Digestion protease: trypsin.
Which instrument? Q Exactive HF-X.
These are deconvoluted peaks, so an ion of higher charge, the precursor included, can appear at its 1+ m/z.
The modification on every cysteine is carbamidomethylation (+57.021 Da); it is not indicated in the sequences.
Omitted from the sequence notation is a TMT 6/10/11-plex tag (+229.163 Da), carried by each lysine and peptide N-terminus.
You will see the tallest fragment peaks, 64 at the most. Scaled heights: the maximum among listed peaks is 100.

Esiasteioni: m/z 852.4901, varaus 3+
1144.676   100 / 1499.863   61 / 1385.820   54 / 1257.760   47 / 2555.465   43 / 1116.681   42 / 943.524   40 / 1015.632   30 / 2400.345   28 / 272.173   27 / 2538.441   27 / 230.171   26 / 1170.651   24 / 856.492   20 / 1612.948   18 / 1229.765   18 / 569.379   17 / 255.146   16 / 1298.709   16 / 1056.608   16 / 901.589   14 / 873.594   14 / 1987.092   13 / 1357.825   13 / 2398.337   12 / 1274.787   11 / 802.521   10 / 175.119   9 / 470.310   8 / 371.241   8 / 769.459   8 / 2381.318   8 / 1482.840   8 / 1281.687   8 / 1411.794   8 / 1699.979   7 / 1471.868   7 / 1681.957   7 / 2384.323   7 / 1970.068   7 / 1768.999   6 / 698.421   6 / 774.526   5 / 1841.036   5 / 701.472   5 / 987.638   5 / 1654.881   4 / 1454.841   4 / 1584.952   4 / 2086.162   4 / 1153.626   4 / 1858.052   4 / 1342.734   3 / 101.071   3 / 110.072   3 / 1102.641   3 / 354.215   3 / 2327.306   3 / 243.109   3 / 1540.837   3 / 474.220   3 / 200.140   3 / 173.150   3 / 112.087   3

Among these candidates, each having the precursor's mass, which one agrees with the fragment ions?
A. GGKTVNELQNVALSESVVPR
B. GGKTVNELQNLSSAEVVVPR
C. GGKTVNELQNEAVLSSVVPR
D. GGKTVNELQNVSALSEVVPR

Pick B, GGKTVNELQNLSSAEVVVPR. Matching the b and y ions to the spectrum gives 20 for A, 28 for B, 20 for C and 20 for D.

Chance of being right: 99%
Fragment assignments:
m/z 101.071: imm(Q)
m/z 112.087: imm(R-NH3)
m/z 175.119: y1
m/z 230.171: whole tag
m/z 243.109: QN internal
m/z 255.146: y2-NH3
m/z 272.173: y2
m/z 354.215: y3-NH3
m/z 371.241: y3
m/z 470.310: y4
m/z 569.379: y5
m/z 698.421: y6
m/z 701.472: b3
m/z 769.459: y7
m/z 774.526: a4
m/z 802.521: b4
m/z 856.492: y8
m/z 873.594: a5
m/z 901.589: b5
m/z 943.524: y9
m/z 987.638: a6
m/z 1015.632: b6
m/z 1056.608: y10
m/z 1116.681: a7
m/z 1144.676: b7
m/z 1153.626: y11-NH3
m/z 1170.651: y11
m/z 1229.765: a8
m/z 1257.760: b8
m/z 1281.687: y12-NH3
m/z 1298.709: y12
m/z 1357.825: a9
m/z 1385.820: b9
m/z 1411.794: y13
m/z 1471.868: a10
m/z 1482.840: b10-NH3
m/z 1499.863: b10
m/z 1540.837: y14
m/z 1584.952: a11
m/z 1612.948: b11
m/z 1654.881: y15
m/z 1681.957: b12-H2O
m/z 1699.979: b12
m/z 1768.999: b13-H2O
m/z 1841.036: b14-NH3
m/z 1858.052: b14
m/z 1970.068: b15-NH3
m/z 1987.092: b15
m/z 2086.162: b16
m/z 2555.465: precursor